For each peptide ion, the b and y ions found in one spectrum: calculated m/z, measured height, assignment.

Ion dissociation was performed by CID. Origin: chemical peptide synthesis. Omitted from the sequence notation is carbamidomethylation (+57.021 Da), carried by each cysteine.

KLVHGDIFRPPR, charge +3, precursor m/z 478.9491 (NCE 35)
171.131|14 [b3++]
175.119|75 [y1]
185.116|16 [y3++]
242.186|36 [b2]
263.166|4 [y4++]
268.171|11 [b5++]
272.172|9 [y2]
341.255|62 [b3]
369.224|45 [y3]
382.227|17 [b7++]
393.243|720 [y6++]
450.756|44 [y7++]
455.761|20 [b8++]
479.267|2 [y8++]
525.326|22 [y4]
533.811|18 [b9++]
535.335|6 [b5]
547.796|390 [y9++]
582.338|18 [b10++]
597.331|1000 [y10++]
630.864|21 [b11++]
650.362|140 [b6]
653.873|988 [y11++]
672.394|22 [y5]
763.446|5 [b7]
785.478|25 [y6]
900.505|1 [y7]
910.515|1 [b8]
957.526|3 [y8]
1094.585|1 [y9]

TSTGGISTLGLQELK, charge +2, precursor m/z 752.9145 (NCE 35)
260.197|48 [y2]
290.135|2 [b3]
347.156|13 [b4]
389.239|100 [y3]
400.747|8 [y7++]
404.178|14 [b5]
451.271|6 [y8++]
494.787|6 [y9++]
517.262|293 [b6]
517.298|293 [y4]
551.329|21 [y10++]
579.840|16 [y11++]
604.294|41 [b7]
608.351|42 [y12++]
630.382|162 [y5]
658.875|308 [y13++]
687.404|733 [y6]
702.391|52 [y14++]
705.341|39 [b8]
800.488|419 [y7]
818.425|122 [b9]
875.447|37 [b10]
901.535|281 [y8]
988.531|1000 [b11]
988.567|1000 [y9]
1101.651|87 [y10]
1116.589|99 [b12]
1158.673|85 [y11]
1215.694|118 [y12]
1245.632|89 [b13]
1316.742|34 [y13]
1358.716|120 [b14]

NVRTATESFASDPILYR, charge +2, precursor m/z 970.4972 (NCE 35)
338.182|3 [y2]
370.220|9 [b3]
430.217|2 [b8++]
451.266|7 [y3]
471.267|5 [b4]
539.270|5 [b10++]
541.287|3 [y9++]
542.305|4 [b5]
564.350|3 [y4]
640.299|6 [b12++]
643.352|24 [b6]
649.325|3 [y11++]
661.403|1000 [y5]
735.367|4 [y13++]
745.368|7 [b14++]
772.395|52 [b7]
776.430|8 [y6]
785.891|1 [y14++]
801.910|5 [b15++]
859.427|8 [b8]
863.462|16 [y7]
883.441|10 [b16++]
913.476|6 [y16++]
934.499|23 [y8]
1006.495|6 [b9]
1077.532|8 [b10]
1081.568|8 [y9]
1164.564|6 [b11]
1168.600|42 [y10]
1279.591|985 [b12]
1297.642|8 [y11]
1376.644|2 [b13]
1398.690|17 [y12]
1469.727|5 [y13]
1489.728|10 [b14]
1570.775|14 [y14]
1602.812|13 [b15]
1765.875|10 [b16]

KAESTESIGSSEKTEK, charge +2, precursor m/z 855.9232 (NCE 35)
276.155|23 [y2]
329.182|98 [b3]
377.203|227 [y3]
495.741|7 [b10++]
505.298|159 [y4]
517.262|43 [b5]
634.341|35 [y5]
646.304|242 [b6]
648.320|18 [y12++]
691.836|54 [y13++]
718.349|163 [b14++]
721.373|197 [y6]
733.336|139 [b7]
782.870|526 [b15++]
808.405|229 [y7]
846.420|1000 [b8]
865.426|446 [y8]
903.442|113 [b9]
978.510|112 [y9]
990.474|101 [b10]
1065.542|588 [y10]
1077.506|61 [b11]
1194.585|129 [y11]
1206.548|186 [b12]
1295.633|160 [y12]
1334.643|221 [b13]
1382.665|132 [y13]
1435.691|28 [b14]
1511.707|29 [y14]
1564.734|31 [b15]
1582.744|74 [y15]

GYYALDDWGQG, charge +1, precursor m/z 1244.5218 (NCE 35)
384.155|18 [b3]
447.199|36 [y4]
455.193|35 [b4]
562.226|30 [y5]
568.277|91 [b5]
677.253|59 [y6]
683.304|92 [b6]
790.337|89 [y7]
798.330|121 [b7]
861.374|119 [y8]
984.410|1000 [b8]
1024.437|145 [y9]
1041.431|357 [b9]
1169.490|848 [b10]
1187.500|5 [y10]

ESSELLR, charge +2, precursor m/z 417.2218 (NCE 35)
175.119|636 [y1]
217.082|92 [b2]
265.668|3 [y4++]
288.203|1000 [y2]
304.114|2 [b3]
309.184|171 [y5++]
352.701|3 [y6++]
401.287|685 [y3]
433.157|7 [b4]
530.330|96 [y4]
546.241|8 [b5]
617.362|91 [y5]
659.325|11 [b6]
704.394|5 [y6]

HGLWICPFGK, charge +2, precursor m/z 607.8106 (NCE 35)
195.088|272 [b2]
204.134|86 [y2]
304.171|7 [b5++]
308.172|252 [b3]
351.203|74 [y3]
361.189|16 [y6++]
384.187|17 [b6++]
432.713|24 [b7++]
448.255|570 [y4]
454.228|25 [y7++]
494.251|307 [b4]
506.247|6 [b8++]
510.770|5 [y8++]
534.758|22 [b9++]
539.281|11 [y9++]
607.335|2 [b5]
608.286|7 [y5]
721.370|514 [y6]
767.366|560 [b6]
864.419|23 [b7]
907.449|1000 [y7]
1011.487|226 [b8]
1020.534|718 [y8]
1068.508|137 [b9]
1077.555|850 [y9]

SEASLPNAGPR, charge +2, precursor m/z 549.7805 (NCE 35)
175.119|5 [y1]
217.082|67 [b2]
272.172|23 [y2]
288.119|78 [b3]
306.167|8 [y6++]
329.193|87 [y3]
362.709|19 [y7++]
375.151|39 [b4]
400.230|30 [y4]
406.225|3 [y8++]
441.743|133 [y9++]
488.235|259 [b5]
506.265|10 [y10++]
514.273|28 [y5]
585.288|8 [b6]
611.326|1000 [y6]
699.331|13 [b7]
724.410|92 [y7]
770.368|60 [b8]
811.442|118 [y8]
827.389|20 [b9]
882.479|145 [y9]
924.442|4 [b10]
1011.522|1 [y10]

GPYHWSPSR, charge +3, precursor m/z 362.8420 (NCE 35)
155.081|134 [b2]
175.119|207 [y1]
180.106|189 [y3++]
223.622|23 [y4++]
228.106|23 [b4++]
262.151|104 [y2]
316.661|107 [y5++]
318.145|78 [b3]
321.145|91 [b5++]
359.204|143 [y3]
385.191|122 [y6++]
413.188|25 [b7++]
446.236|123 [y4]
455.204|105 [b4]
466.722|1000 [y7++]
515.249|54 [y8++]
632.315|108 [y5]
641.283|16 [b5]
728.315|63 [b6]

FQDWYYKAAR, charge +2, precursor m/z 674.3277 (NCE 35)
246.156|38 [y2]
276.134|189 [b2]
317.193|143 [y3]
386.211|21 [y6++]
391.161|286 [b3]
445.288|199 [y4]
479.251|211 [y7++]
516.235|4 [b7++]
536.764|409 [y8++]
551.753|8 [b8++]
577.241|71 [b4]
587.272|10 [b9++]
600.793|224 [y9++]
608.352|519 [y5]
740.304|79 [b5]
771.415|637 [y6]
903.367|56 [b6]
957.494|608 [y7]
1031.462|20 [b7]
1072.521|1000 [y8]
1102.499|51 [b8]
1173.536|67 [b9]
1200.580|12 [y9]

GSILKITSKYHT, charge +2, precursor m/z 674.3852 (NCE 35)
257.124|34 [y2]
258.145|27 [b3]
306.708|2 [b6++]
357.231|16 [b7++]
371.229|43 [b4]
420.188|19 [y3]
425.227|6 [y7++]
489.274|22 [y8++]
499.324|17 [b5]
545.816|56 [y9++]
546.327|32 [b10++]
548.283|38 [y4]
602.358|56 [y10++]
612.408|159 [b6]
614.856|1000 [b11++]
635.315|90 [y5]
645.874|466 [y11++]
713.456|62 [b7]
736.362|87 [y6]
800.488|25 [b8]
849.446|134 [y7]
928.583|32 [b9]
977.541|63 [y8]
1090.625|16 [y9]
1091.646|63 [b10]
1228.705|6 [b11]

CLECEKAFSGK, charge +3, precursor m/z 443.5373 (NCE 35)
146.087|2 [y3++]
147.113|14 [y1]
204.134|9 [y2]
255.140|17 [y5++]
274.122|105 [b2]
291.166|51 [y3]
319.187|35 [y6++]
383.708|17 [y7++]
403.165|49 [b3]
410.670|6 [b6++]
438.235|712 [y4]
446.189|3 [b7++]
463.724|237 [y8++]
509.272|123 [y5]
519.723|626 [b8++]
528.245|1000 [y9++]
563.195|27 [b4]
563.239|27 [b9++]
584.787|165 [y10++]
591.750|16 [b10++]
637.367|49 [y6]
692.238|27 [b5]
766.409|3 [y7]
891.370|6 [b7]
926.440|2 [y8]
1038.438|3 [b8]
1055.483|1 [y9]

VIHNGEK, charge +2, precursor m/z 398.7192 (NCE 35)
147.113|61 [y1]
213.160|194 [b2]
224.114|12 [y4++]
261.145|10 [b5++]
276.155|15 [y2]
292.643|564 [y5++]
333.177|32 [y3]
349.185|182 [y6++]
350.219|83 [b3]
447.220|117 [y4]
464.262|19 [b4]
521.283|16 [b5]
584.279|1000 [y5]
650.326|97 [b6]
697.363|55 [y6]

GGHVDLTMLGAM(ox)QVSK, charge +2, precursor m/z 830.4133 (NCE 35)
234.145|23 [y2]
252.109|65 [b3]
333.213|38 [y3]
351.178|112 [b4]
406.192|9 [b8++]
425.229|11 [y8++]
461.272|63 [y4]
466.204|134 [b5]
491.245|7 [b10++]
541.273|16 [y10++]
579.289|308 [b6]
600.281|10 [b12++]
608.307|136 [y5]
655.328|21 [y12++]
664.310|27 [b13++]
679.344|236 [y6]
680.336|648 [b7]
704.862|26 [y13++]
713.844|23 [b14++]
736.366|1000 [y7]
757.361|97 [b15++]
773.392|427 [y14++]
801.903|645 [y15++]
811.377|333 [b8]
849.450|403 [y8]
924.461|820 [b9]
980.490|397 [y9]
981.482|305 [b10]
1052.519|168 [b11]
1081.538|519 [y10]
1194.622|211 [y11]
1199.555|78 [b12]
1309.649|419 [y12]
1327.613|65 [b13]
1408.717|120 [y13]
1426.682|203 [b14]
1513.714|43 [b15]